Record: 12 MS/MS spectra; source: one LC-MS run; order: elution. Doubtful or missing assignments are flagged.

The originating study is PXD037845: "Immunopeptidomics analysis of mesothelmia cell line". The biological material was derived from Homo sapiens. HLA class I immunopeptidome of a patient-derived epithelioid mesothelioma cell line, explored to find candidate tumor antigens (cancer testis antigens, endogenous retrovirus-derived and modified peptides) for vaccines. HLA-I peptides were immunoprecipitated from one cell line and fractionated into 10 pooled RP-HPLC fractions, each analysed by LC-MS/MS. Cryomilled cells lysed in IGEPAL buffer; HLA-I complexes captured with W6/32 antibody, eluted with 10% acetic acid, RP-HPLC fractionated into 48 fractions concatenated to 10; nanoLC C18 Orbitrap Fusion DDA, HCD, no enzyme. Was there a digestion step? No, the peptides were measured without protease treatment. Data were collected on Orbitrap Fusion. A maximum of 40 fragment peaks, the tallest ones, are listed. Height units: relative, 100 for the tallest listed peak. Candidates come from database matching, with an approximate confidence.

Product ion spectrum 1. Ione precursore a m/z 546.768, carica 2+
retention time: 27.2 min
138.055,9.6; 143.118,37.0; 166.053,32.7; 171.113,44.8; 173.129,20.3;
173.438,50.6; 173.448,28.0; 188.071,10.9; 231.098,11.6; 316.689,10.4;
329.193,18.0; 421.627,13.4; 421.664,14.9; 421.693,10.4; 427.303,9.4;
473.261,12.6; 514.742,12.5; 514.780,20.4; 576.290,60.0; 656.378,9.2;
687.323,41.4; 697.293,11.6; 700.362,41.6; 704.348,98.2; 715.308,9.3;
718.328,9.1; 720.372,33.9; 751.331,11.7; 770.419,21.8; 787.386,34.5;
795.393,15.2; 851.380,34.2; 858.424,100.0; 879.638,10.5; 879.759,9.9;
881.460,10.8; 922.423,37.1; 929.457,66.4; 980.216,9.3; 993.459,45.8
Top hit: VAAM(ox)QSRQW, 98%
Assigned peaks: {"a2": 143.118, "b2": 171.113, "y4": 576.290, "y5-NH3": 687.323, "y5": 704.348, "y6-CH4SO": 787.386, "y6": 851.380, "y7-CH4SO": 858.424, "y7": 922.423, "y8-CH4SO": 929.457, "y8": 993.459}

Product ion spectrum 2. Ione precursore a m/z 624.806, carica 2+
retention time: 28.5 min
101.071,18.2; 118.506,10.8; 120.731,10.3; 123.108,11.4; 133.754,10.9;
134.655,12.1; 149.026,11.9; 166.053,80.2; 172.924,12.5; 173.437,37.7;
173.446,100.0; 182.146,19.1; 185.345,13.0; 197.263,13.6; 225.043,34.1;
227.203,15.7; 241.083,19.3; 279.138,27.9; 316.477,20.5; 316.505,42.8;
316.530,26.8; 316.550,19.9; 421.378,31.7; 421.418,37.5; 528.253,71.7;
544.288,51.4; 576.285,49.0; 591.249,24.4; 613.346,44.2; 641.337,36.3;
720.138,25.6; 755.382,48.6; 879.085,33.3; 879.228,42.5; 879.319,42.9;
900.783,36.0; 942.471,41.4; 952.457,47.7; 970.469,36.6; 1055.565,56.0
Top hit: REAGNINQSLM(ox), 98%
Assigned peaks: {"Q immonium": 101.071, "y1": 166.053, "y2": 279.138, "b5": 528.253, "y5-NH3": 591.249, "a6": 613.346, "b6": 641.337, "b7": 755.382, "a9": 942.471, "b9-H2O": 952.457, "b9": 970.469}

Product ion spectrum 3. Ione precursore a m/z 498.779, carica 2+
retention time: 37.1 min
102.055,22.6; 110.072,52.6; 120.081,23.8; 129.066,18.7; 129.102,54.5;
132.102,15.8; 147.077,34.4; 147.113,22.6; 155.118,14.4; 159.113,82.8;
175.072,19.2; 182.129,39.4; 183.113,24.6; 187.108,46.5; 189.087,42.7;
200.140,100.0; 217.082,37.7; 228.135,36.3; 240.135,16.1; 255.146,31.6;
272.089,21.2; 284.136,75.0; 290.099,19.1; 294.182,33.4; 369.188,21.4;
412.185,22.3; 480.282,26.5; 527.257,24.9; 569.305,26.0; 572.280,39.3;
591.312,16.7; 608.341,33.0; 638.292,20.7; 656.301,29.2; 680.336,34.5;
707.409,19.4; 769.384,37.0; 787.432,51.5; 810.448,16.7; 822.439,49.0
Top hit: SVIQTVNHV, 85%
Assigned peaks: {"H immonium": 110.072, "a2": 159.113, "b2": 187.108, "y2": 255.146, "y3": 369.188, "y5": 569.305, "y6-NH3": 680.336, "y7": 810.448}
Probably co-isolated: NLIESGVHGA [z=2] - y2 147.077, b2 228.135, y3 284.136, y6 527.257, y7 656.301, y8 769.384

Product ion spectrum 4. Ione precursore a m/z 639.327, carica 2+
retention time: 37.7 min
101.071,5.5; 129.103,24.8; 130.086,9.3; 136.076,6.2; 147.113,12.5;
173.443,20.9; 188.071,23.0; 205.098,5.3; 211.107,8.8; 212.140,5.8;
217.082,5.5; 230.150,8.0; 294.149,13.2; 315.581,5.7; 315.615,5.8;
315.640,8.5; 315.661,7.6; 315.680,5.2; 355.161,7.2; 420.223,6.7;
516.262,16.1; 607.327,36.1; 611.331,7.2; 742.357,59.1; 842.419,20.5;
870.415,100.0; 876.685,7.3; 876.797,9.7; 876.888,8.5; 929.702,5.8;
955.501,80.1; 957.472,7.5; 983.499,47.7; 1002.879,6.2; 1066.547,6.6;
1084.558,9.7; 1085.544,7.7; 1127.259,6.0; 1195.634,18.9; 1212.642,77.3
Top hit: none found

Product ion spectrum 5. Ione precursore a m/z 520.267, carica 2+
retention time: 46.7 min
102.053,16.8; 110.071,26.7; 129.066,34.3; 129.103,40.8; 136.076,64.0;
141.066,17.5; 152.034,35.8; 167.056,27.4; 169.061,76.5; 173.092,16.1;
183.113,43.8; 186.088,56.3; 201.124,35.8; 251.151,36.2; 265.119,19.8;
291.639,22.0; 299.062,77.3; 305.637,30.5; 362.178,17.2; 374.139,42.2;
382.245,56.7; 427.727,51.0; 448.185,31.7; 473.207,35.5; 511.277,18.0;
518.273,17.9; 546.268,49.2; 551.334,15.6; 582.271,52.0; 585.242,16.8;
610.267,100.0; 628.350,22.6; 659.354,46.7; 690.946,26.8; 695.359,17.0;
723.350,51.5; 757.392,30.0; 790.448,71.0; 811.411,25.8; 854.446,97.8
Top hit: GQPEM(ox)VHLL, 95%
Assigned peaks: {"H immonium": 110.071, "b2-NH3": 169.061, "b2": 186.088, "internal PEM(ox)": 374.139, "y3": 382.245, "y7^2": 427.727, "internal PEM(ox)V": 473.207, "internal PEM(ox)VH": 610.267, "y5": 628.350, "internal PEM(ox)VHL": 723.350, "y6": 757.392, "y7-CH4SO": 790.448, "y7": 854.446}

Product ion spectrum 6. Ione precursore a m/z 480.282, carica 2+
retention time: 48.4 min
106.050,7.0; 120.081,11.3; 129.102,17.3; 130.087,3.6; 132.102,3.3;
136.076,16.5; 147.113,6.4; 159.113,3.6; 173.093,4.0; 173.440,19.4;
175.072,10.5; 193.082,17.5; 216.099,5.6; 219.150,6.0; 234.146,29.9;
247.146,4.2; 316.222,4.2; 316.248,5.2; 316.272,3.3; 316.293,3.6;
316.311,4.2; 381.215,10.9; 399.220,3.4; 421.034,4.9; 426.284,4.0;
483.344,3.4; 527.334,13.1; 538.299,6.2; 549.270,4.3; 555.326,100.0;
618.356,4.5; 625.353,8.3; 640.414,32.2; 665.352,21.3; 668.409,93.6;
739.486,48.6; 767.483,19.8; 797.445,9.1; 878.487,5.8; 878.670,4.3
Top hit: no reliable match

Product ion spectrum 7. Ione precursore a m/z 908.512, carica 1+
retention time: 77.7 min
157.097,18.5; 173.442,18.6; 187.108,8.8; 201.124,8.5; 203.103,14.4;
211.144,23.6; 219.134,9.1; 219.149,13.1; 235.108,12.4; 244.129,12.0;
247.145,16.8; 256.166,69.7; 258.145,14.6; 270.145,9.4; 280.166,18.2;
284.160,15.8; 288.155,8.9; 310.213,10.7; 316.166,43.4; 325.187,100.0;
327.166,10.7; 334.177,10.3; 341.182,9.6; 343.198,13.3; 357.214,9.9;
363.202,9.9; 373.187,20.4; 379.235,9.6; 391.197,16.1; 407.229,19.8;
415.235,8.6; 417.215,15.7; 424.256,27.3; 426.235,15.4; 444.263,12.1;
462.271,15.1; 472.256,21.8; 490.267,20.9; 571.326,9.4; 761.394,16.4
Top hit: GVVFSVTTV, 85%
Assigned peaks: {"b2": 157.097, "y2-H2O": 201.124, "y2": 219.134, "b3": 256.166, "internal SVT-H2O": 270.145, "internal SVT": 288.155, "internal VFS-H2O": 316.166, "internal VFS": 334.177, "a5": 462.271, "b5-H2O": 472.256, "b5": 490.267, "b6-H2O": 571.326}

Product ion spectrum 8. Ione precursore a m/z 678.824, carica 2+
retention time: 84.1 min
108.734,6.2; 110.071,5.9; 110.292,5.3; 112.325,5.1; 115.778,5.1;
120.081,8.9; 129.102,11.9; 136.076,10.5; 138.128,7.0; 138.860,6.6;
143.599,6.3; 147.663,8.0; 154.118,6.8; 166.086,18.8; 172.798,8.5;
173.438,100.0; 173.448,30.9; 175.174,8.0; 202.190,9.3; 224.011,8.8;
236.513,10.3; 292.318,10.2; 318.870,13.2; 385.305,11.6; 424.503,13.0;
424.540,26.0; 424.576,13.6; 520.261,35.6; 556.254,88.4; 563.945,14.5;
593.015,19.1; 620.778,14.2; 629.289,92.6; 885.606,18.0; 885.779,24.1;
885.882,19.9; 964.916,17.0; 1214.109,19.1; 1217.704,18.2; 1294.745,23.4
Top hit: none found

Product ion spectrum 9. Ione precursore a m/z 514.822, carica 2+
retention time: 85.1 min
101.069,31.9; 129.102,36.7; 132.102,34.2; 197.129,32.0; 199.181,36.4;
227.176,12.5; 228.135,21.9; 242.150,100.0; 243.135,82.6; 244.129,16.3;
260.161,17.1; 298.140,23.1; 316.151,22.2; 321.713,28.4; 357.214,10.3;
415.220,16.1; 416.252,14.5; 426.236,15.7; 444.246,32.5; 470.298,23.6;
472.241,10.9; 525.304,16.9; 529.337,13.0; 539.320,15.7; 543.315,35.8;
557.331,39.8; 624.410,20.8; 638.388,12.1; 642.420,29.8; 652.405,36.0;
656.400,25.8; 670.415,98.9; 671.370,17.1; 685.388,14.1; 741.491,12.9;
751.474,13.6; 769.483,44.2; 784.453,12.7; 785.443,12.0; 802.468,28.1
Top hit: LLKDSIVQL, 98%
Assigned peaks: {"y1": 132.102, "a2": 199.181, "b2": 227.176, "internal VQ": 228.135, "y2-H2O": 242.150, "y2-NH3": 243.135, "internal KD": 244.129, "y2": 260.161, "internal DSI-H2O": 298.140, "internal DSI": 316.151, "internal LKD": 357.214, "internal DSIV": 415.220, "internal LKDS": 444.246, "b4": 470.298, "a5": 529.337, "b5-H2O": 539.320, "b5": 557.331, "a6": 642.420, "b6-H2O": 652.405, "b6": 670.415, "a7": 741.491, "b7-H2O": 751.474, "b7": 769.483, "y7-H2O": 784.453, "y7-NH3": 785.443, "y7": 802.468}

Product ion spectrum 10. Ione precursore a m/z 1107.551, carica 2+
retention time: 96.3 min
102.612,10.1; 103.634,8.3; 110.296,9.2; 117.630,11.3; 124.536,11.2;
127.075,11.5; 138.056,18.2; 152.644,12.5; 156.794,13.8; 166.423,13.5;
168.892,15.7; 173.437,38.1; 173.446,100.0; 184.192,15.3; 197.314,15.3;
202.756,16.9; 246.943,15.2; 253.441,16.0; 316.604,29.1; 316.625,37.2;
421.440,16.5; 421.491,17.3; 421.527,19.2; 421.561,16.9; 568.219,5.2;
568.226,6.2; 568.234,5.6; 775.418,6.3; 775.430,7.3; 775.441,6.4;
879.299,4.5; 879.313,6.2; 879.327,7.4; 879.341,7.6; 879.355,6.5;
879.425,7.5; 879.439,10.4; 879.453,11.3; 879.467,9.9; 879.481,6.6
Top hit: none found

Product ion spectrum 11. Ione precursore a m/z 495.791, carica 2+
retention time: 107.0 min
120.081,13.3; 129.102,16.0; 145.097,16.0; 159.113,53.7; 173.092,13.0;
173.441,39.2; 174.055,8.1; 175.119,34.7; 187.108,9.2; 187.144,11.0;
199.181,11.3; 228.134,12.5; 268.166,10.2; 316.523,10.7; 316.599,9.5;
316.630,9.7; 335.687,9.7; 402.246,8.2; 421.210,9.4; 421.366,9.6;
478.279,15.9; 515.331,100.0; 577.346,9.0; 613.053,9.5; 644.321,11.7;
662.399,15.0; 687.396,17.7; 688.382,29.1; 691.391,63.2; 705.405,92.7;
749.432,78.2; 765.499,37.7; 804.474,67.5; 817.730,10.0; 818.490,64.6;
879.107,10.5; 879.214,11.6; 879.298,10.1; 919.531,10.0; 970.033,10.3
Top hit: unknown

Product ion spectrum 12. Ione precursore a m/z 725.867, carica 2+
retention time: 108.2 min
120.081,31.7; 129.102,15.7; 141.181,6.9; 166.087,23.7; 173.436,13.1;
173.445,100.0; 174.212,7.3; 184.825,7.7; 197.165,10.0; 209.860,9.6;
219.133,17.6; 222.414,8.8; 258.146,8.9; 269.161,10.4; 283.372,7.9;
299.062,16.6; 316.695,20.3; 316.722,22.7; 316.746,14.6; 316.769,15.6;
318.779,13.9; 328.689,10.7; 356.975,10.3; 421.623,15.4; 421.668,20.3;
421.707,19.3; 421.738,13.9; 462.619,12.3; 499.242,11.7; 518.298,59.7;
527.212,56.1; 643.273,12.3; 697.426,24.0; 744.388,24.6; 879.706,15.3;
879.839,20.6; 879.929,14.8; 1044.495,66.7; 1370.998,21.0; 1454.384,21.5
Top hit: KEFLPEGQDIGAF, 90%
Assigned peaks: {"F immonium": 120.081, "y1": 166.087, "b2": 258.146, "b4": 518.298, "internal PEGQD": 527.212, "b6": 744.388, "b9": 1044.495}